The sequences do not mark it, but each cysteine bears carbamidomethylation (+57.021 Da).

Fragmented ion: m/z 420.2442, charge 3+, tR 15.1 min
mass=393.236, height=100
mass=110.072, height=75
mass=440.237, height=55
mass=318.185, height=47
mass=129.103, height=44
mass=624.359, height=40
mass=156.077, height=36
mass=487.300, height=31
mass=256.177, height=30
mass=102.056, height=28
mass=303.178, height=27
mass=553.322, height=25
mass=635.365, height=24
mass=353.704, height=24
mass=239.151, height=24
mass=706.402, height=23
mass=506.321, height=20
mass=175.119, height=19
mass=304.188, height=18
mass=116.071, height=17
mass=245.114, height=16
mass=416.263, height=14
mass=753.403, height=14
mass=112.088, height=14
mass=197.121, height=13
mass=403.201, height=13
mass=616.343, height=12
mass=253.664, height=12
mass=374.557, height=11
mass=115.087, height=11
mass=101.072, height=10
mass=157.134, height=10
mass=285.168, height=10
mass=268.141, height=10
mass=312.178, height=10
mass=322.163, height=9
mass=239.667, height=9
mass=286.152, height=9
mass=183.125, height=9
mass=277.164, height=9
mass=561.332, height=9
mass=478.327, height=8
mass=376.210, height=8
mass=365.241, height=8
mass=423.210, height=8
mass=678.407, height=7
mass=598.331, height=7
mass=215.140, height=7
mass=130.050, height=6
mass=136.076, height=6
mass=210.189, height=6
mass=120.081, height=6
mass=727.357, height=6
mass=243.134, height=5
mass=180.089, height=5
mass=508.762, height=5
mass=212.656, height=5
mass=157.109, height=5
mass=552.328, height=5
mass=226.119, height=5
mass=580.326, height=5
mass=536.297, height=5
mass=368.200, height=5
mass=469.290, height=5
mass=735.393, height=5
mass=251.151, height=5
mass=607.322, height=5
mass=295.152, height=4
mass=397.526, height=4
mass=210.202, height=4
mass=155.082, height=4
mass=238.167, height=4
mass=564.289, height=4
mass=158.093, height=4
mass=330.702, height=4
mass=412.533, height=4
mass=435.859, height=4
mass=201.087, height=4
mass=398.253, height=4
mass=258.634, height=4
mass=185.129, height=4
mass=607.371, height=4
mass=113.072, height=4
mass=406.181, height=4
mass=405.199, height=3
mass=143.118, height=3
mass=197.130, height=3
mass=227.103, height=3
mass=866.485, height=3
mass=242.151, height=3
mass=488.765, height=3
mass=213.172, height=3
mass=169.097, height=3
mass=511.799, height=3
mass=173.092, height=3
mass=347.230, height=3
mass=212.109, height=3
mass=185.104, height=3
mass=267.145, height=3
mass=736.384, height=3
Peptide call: VRHLEAIQRH 99%
Mods: none; Formula: C54H91N21O14; Cleavages seen: 9 of 9; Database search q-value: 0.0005; Peptide ends: one end was not made by the enzyme
Peaks accounted for:
mz,ion
156.077,y1
312.178,y2
440.237,y3
553.322,y4
277.164,y4^2
624.359,y5
753.403,y6
866.485,y7
580.326,y9^2
256.177,b2
393.236,b3
197.121,b3^2
506.321,b4
253.664,b4^2
635.365,b5
318.185,b5^2
706.402,b6
353.704,b6^2
552.328,b9^2
295.152,y2-17
423.210,y3-17
212.109,y3-17^2
536.297,y4-17
735.393,y6-18
368.200,y6-18^2
238.167,b2-18
239.151,b2-17
376.210,b3-17
365.241,a3
478.327,a4
607.371,a5
678.407,a6
157.134,internal AI-28
173.092,internal EA-28
185.129,internal AI
201.087,internal EA
215.140,internal LE-28
242.151,internal IQ
243.134,internal LE
251.151,internal HL
285.168,internal QR
398.253,internal IQR
469.290,internal AIQR
101.072,immonium Q
102.056,immonium E
110.072,immonium H
112.088,immonium R-17

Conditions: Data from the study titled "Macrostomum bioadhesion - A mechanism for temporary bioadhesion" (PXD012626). The material is from Macrostomum lignano. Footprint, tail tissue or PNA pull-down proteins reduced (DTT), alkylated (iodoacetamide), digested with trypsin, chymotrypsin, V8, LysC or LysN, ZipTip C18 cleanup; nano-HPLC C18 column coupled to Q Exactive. Conditions of this sample: strain: DV1; material: tail tissue; extract: deglycosylated. Cleaved with Lys-N. The peptide ions were fragmented by HCD; the mass spectrometer was Q Exactive.